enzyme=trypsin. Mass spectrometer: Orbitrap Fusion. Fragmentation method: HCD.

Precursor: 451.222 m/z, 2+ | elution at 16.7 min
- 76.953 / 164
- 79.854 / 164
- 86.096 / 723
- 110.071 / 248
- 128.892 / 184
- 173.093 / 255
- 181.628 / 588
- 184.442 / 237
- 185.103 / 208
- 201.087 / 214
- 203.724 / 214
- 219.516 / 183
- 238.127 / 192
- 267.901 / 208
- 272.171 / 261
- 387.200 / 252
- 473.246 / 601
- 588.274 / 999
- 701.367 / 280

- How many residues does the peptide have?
  8 amino acid residues.

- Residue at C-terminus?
  Residue: arginine (R).

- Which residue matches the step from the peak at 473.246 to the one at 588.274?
  The distance between the peaks is 115.028, which fits the residue mass of aspartate (D), 115.027.

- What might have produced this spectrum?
  EALDSNPR, probability 0.99

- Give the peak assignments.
  588.274 y5, 86.096 imm L/I, 473.246 y4, 272.171 y2, 173.093 a2, 201.087 b2

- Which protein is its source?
  Delta-aminolevulinic acid dehydratase 1, chloroplastic (HEMB1, Q9SFH9), residues 309 to 316 (shared; other genes: 1).

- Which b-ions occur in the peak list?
  b2.

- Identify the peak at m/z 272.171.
  You are looking at y2 at m/z 272.171, which corresponds to the last 2 residues (PR), charge 1+.

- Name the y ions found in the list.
  y2, y4 and y5.